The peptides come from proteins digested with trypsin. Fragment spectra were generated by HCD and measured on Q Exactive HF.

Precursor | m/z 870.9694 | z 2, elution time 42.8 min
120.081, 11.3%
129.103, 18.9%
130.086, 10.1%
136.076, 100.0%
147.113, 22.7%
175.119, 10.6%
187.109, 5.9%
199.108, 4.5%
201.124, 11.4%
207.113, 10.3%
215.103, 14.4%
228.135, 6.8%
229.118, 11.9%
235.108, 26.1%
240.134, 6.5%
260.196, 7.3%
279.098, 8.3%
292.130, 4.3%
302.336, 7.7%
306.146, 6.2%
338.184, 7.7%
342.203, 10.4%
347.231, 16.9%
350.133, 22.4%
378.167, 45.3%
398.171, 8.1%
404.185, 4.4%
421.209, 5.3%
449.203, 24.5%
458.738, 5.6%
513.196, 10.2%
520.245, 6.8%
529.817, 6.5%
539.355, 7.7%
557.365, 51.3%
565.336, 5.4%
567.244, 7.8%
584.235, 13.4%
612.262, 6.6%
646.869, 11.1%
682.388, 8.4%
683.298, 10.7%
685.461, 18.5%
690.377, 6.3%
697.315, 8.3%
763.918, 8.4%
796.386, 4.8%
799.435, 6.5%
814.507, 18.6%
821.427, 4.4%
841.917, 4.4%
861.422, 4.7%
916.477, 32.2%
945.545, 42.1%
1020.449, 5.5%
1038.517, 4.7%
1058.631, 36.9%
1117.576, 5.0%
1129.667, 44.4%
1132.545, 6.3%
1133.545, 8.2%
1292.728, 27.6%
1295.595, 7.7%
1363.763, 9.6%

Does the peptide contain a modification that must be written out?
None.

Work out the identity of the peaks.
| m/z | ion |
|---|---|
| 147.113 | y1 |
| 260.196 | y2 |
| 347.231 | y3 |
| 557.365 | y5 |
| 685.461 | y6 |
| 814.507 | y7 |
| 945.545 | y8 |
| 1058.631 | y9 |
| 529.817 | y9^2 |
| 1129.667 | y10 |
| 565.336 | y10^2 |
| 1292.728 | y11 |
| 646.869 | y11^2 |
| 1363.763 | y12 |
| 682.388 | y12^2 |
| 763.918 | y13^2 |
| 821.427 | y14^2 |
| 215.103 | b2 |
| 378.167 | b3 |
| 449.203 | b4 |
| 612.262 | b5 |
| 683.298 | b6 |
| 796.386 | b7 |
| 129.103 | y1-H2O |
| 130.086 | y1-NH3 |
| 539.355 | y5-H2O |
| 187.109 | a2 |
| 421.209 | a4 |
| 201.124 | IS internal |
| 207.113 | YA-CO internal |
| 235.108 | YA internal |
| 279.098 | DY internal |
| 306.146 | AYA internal |
| 350.133 | DYA internal |
| 398.171 | YAY internal |
| 513.196 | DYAY internal |
| 136.076 | imm. Y |

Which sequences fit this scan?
{"VDYAYALMEKPISIK": "99%"}

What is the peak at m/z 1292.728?
m/z 1292.728 is due to y11, that is, the last 11 residues (YALMEKPISIK), charge 1+.

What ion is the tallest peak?
You are looking at imm. Y at m/z 136.076, which corresponds to the immonium ion of tyrosine.

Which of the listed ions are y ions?
y1, y2, y3, y5, y6, y7, y8, y9, y10, y11, y12, y13 and y14.